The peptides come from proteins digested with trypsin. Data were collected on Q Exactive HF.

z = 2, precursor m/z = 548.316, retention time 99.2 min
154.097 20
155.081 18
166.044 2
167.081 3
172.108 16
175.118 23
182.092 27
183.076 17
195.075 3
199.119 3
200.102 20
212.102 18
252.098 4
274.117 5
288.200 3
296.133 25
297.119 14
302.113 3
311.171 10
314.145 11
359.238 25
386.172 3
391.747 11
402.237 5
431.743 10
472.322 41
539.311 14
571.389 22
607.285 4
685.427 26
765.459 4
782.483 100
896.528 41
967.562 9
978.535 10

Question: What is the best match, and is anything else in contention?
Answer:
  QANPNVLALR - confident, 99%

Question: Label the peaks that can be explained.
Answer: 175.12 (y1) | 288.20 (y2) | 359.24 (y3) | 472.32 (y4) | 571.39 (y5) | 685.43 (y6) | 782.48 (y7) | 391.75 (y7(2+)) | 896.53 (y8) | 967.56 (y9) | 200.10 (b2) | 314.15 (b3) | 765.46 (y7-NH3) | 182.09 (b2-H2O) | 183.08 (b2-NH3) | 296.13 (b3-H2O) | 297.12 (b3-NH3) | 607.29 (b6-NH3) | 172.11 (a2) | 539.31 (precursor-H2O(2+)) | 212.10 (internal-NP) | 311.17 (internal-PNV)

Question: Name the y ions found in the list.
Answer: y1, y2, y3, y4, y5, y6, y7, y8 and y9.

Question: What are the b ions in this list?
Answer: b2 and b3.